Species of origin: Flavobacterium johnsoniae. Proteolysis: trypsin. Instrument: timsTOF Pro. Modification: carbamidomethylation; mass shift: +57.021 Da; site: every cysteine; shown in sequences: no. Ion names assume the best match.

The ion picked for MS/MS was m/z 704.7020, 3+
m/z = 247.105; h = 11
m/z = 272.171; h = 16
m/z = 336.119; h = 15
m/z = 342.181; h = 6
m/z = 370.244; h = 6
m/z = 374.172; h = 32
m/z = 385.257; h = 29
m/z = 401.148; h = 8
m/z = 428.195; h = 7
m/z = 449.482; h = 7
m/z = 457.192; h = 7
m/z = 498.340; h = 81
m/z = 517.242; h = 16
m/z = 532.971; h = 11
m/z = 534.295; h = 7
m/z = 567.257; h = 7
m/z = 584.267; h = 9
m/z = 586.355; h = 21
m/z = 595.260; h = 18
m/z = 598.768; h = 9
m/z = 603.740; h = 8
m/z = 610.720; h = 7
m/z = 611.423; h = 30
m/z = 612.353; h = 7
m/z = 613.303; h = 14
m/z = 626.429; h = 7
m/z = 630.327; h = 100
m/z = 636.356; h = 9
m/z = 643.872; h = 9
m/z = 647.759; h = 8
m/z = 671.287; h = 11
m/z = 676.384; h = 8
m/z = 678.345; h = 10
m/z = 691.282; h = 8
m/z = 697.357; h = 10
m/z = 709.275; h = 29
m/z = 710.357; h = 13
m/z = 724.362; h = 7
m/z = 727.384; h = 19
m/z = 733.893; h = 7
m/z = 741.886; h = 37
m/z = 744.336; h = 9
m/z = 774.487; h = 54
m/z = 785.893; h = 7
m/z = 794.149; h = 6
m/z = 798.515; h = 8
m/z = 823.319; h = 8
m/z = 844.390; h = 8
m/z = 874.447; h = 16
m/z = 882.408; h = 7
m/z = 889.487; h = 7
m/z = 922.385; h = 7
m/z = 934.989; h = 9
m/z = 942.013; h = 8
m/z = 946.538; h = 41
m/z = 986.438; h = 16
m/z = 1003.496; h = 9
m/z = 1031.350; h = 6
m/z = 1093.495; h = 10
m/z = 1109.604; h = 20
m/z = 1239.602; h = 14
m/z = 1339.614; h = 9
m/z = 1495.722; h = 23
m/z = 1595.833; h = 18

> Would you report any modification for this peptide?
None.

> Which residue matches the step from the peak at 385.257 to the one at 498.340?
They sit 113.083 apart, and that matches leucine or isoleucine (L/I) (residue mass 113.084).

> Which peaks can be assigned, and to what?
272.171 is y2, 336.119 is internal YGD, 374.172 is internal PFE, 385.257 is y3, 498.340 is y4, 517.242 is b5, 611.423 is y5, 613.303 is b6-NH3, 630.327 is b6, 710.357 is b7-NH3, 727.384 is b7, 741.886 is y12++, 774.487 is y6, 874.447 is b8, 946.538 is y8, 1003.496 is b9, 1109.604 is y9, 1595.833 is y13

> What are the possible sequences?
- TMLGNIPFEYGDYLIIPR (confidence 99%)

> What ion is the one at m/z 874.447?
The signal at m/z 874.447 corresponds to b8, namely the first 8 residues (TMLGNIPF), charge 1+.

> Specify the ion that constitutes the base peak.
That's b6 at m/z 630.327, in other words the first 6 residues (TMLGNI), charge 1+.

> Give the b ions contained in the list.
b5, b6, b7, b8 and b9.